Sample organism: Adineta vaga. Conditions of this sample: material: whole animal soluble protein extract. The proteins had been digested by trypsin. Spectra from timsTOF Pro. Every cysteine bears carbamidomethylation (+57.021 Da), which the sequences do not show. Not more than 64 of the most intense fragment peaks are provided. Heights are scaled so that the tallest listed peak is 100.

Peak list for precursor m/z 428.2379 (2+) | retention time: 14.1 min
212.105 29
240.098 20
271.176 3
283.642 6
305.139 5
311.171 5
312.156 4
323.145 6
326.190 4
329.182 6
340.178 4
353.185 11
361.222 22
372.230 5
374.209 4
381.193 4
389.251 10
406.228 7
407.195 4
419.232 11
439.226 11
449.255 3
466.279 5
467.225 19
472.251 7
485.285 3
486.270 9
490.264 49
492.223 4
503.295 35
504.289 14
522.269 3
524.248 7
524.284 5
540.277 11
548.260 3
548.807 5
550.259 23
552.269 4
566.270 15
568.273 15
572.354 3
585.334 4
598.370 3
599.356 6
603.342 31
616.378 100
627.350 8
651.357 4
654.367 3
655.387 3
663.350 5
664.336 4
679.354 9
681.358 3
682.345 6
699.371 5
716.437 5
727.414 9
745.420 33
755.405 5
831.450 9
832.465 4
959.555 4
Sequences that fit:
1. QE(-h2o)LNTLR, 65%
Measured neutral mass: 854.461 Da
Fragment matches: a2 = 212.105 | b2 = 240.098 | y2-17 = 271.176 | internal LNT-18 = 311.171 | internal LNT = 329.182 | b3 = 353.185 | y3 = 389.251 | prec-18^2 = 419.232 | b4 = 467.225 | y4-18 = 485.285 | y4-17 = 486.270 | y4 = 503.295 | a5 = 540.277 | b5-18 = 550.259 | b5 = 568.273 | y5-18 = 598.370 | y5-17 = 599.356 | y5 = 616.378 | b6-18 = 663.350 | b6-17 = 664.336 | b6 = 681.358 | y6 = 727.414